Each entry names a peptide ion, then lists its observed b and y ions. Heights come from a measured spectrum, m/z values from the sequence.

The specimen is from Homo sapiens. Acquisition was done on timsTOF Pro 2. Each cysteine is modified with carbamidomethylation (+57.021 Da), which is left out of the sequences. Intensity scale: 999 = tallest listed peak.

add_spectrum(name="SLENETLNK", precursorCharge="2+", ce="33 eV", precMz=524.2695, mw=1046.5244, mz_array=np.array([261.156, 330.166, 374.240, 444.209, 475.287, 573.251, 604.330, 718.373, 847.416]), intensity_array=np.array([721, 166, 529, 182, 331, 267, 572, 363, 999]), ann=["y2+", "b3+", "y3+", "b4+", "y4+", "b5+", "y5+", "y6+", "y7+"])

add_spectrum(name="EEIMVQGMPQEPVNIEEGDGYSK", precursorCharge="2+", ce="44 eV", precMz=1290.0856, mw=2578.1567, mz_array=np.array([602.285, 730.344, 787.365, 918.406, 1111.490, 1307.611]), intensity_array=np.array([825, 890, 999, 217, 391, 500]), ann=["b5+", "b6+", "b7+", "b8+", "y10+", "y12+"])

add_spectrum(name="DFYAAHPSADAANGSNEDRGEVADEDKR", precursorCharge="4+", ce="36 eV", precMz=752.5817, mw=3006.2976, mz_array=np.array([263.103, 303.214, 367.177, 426.166, 547.283, 568.240, 609.265, 645.308, 662.310, 694.797, 705.299, 709.829, 733.348, 810.366, 832.416, 838.877, 895.899, 931.417, 960.421, 961.458, 1018.480, 1024.449, 1075.448, 1137.986, 1146.485, 1152.010, 1173.505, 1217.522, 1331.565]), intensity_array=np.array([523, 831, 80, 389, 302, 463, 630, 248, 60, 825, 322, 134, 154, 442, 161, 416, 892, 255, 154, 315, 208, 677, 409, 228, 342, 999, 375, 60, 161]), ann=["b2+", "y2+", "y6++", "b3+", "y4+", "b5+", "b12++", "y11++", "y5+", "b14++", "b6+", "y12++", "y6+", "y14++", "y7+", "y15++", "y16++", "y17++", "b9+", "y8+", "y9+", "y19++", "b10+", "b22++", "b11+", "y22++", "b23++", "b12+", "b13+"])

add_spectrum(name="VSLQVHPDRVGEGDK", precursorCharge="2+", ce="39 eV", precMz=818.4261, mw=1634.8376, mz_array=np.array([262.140, 428.250, 448.204, 505.225, 527.319, 604.294, 664.378, 972.474, 1109.533, 1208.602]), intensity_array=np.array([846, 670, 247, 846, 717, 270, 376, 999, 411, 670]), ann=["y2+", "b4+", "y4+", "y5+", "b5+", "y6+", "b6+", "y9+", "y10+", "y11+"])

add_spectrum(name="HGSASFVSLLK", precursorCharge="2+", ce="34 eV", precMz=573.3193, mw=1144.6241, mz_array=np.array([282.120, 353.157, 440.189, 460.313, 559.381, 587.257, 686.326, 706.450, 773.358, 793.482, 886.442, 999.526, 1008.572]), intensity_array=np.array([999, 277, 415, 722, 633, 257, 218, 435, 475, 514, 504, 237, 564]), ann=["b3+", "b4+", "b5+", "y4+", "y5+", "b6+", "b7+", "y6+", "b8+", "y7+", "b9+", "b10+", "y10+"])

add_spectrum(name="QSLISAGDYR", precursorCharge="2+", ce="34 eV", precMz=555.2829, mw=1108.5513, mz_array=np.array([329.182, 338.182, 453.209, 510.231, 529.298, 581.268, 600.335, 668.300, 781.384, 894.468, 981.500]), intensity_array=np.array([869, 999, 68, 279, 323, 199, 379, 223, 329, 546, 161]), ann=["b3+", "y2+", "y3+", "y4+", "b5+", "y5+", "b6+", "y6+", "y7+", "y8+", "y9+"])

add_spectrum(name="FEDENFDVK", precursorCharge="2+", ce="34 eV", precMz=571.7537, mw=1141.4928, mz_array=np.array([246.181, 361.208, 392.145, 508.277, 622.320, 635.231, 751.362, 866.389, 995.432]), intensity_array=np.array([357, 535, 868, 559, 131, 619, 975, 999, 107]), ann=["y2+", "y3+", "b3+", "y4+", "y5+", "b5+", "y6+", "y7+", "y8+"])

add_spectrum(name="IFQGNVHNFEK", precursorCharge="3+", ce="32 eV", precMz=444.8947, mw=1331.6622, mz_array=np.array([276.155, 389.218, 423.224, 444.222, 472.733, 537.267, 610.296, 674.326, 910.453, 944.458]), intensity_array=np.array([382, 674, 528, 999, 640, 539, 348, 438, 920, 943]), ann=["y2+", "b3+", "y3+", "y7++", "y8++", "y4+", "y10++", "y5+", "b8+", "y8+"])

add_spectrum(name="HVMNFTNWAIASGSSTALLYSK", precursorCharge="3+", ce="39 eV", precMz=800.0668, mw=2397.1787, mz_array=np.array([515.732, 551.250, 623.376, 629.286, 694.413, 844.377, 882.493, 1026.547, 1101.493, 1113.579, 1184.616, 1214.578, 1285.615]), intensity_array=np.array([999, 647, 518, 259, 629, 759, 278, 842, 278, 694, 749, 555, 647]), ann=["b8++", "b9++", "y5+", "b5+", "y6+", "b7+", "y8+", "y10+", "b9+", "y11+", "y12+", "b10+", "b11+"])